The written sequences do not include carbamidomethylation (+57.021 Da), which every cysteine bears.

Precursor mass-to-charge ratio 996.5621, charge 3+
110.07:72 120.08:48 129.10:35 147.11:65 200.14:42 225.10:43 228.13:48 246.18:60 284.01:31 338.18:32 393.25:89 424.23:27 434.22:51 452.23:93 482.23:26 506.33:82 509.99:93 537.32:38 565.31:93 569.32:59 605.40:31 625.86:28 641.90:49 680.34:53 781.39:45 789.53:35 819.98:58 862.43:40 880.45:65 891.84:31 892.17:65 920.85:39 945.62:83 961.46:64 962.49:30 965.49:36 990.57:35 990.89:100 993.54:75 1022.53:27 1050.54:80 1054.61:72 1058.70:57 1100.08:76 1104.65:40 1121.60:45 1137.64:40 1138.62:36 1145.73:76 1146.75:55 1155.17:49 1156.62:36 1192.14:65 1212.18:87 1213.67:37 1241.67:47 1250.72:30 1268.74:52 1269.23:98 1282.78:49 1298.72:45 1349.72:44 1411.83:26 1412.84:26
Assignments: 147.11 y1, 246.18 y2, 393.25 y3, 506.33 y4, 605.40 y5, 789.53 y7, 945.62 y9, 1058.70 y10, 1145.73 y11, 1282.78 y12, 641.90 y12(2+), 1411.83 y13, 819.98 y15(2+), 1054.61 y20(2+), 1212.18 y23(2+), 1268.74 y24(2+), 891.84 y25(3+), 920.85 y26(3+), 228.13 b2, 452.23 b4, 565.31 b5, 680.34 b6, 781.39 b7, 880.45 b8, 993.54 b9, 1121.60 b11, 1349.72 b13, 965.49 b18(2+), 1100.08 b21(2+), 1156.62 b22(2+), 1192.14 b23(2+), 1241.67 b24(2+), 129.10 y1-H2O, 434.22 b4-H2O, 200.14 a2, 424.23 a4, 537.32 a5, 990.89 parent-NH3(3+), 225.10 int(SH), 338.18 int(LSH), 110.07 Imm-H, 120.08 Imm-F, 892.17 y25(3+) isotope, 1269.23 y24(2+) isotope, 1412.84 y13 isotope
Leading candidate: NLSHLDTVLGALDVQEHSLGVLAVLFVK (prob. 99%)
Precursor mass error: +5.1 ppm | Matched intensity: 75% | Protein match: COP9 signalosome complex subunit 3 (COPS3, Q9UNS2) | Position in protein: 38-65 | Protein's organism: Homo sapiens

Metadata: The sample material stems from Homo sapiens. The digestion used trypsin. Fragmentation method: HCD.